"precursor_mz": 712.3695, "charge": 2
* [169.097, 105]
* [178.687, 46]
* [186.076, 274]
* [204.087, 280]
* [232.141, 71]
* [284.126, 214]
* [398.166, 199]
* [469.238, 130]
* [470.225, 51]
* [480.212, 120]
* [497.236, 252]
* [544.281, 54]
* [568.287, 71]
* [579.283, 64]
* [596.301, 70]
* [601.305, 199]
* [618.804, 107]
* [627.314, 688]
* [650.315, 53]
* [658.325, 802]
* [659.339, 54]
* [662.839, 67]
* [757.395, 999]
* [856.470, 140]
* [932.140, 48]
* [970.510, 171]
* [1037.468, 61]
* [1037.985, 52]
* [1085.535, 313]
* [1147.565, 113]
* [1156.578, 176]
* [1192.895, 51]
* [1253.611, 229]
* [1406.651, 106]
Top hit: VAPADNVVGGP[Oxidation]QAGR - leaning, 70%
Neutral mass: 1422.724 Da
Fragment matches: 169.097: internal AP, 232.141: y2, 284.126: internal PAD, 398.166: internal PADN, 497.236: internal PADNV, 544.281: y5, 596.301: internal PADNVV, 601.305: y6, 618.804: y13-NH3^2, 627.314: y13^2, 650.315: b7-NH3, 658.325: y7, 662.839: y14^2, 757.395: y8, 856.470: y9, 970.510: y10, 1085.535: y11, 1156.578: y12, 1253.611: y13

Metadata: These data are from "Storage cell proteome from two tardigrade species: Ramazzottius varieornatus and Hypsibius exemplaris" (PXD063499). Species listed for the study: Ramazzottius varieornatus and Hypsibius exemplaris. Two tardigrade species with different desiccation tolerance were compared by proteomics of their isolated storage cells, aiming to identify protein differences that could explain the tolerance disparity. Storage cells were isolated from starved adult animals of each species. Storage cells from 100 starved adults per replicate isolated in HBSS, filtered (35 µm), processed with iST kit (lysis, trypsin digestion); nanoLC C18 120 min gradient, Orbitrap Exploris 480 with FAIMS (CV -45/-60), DDA HCD. Conditions of this sample: material: storage cells; treatment: starved 48 h. Enzymatic digestion was performed using trypsin. Instrument: Orbitrap Exploris 480, HCD.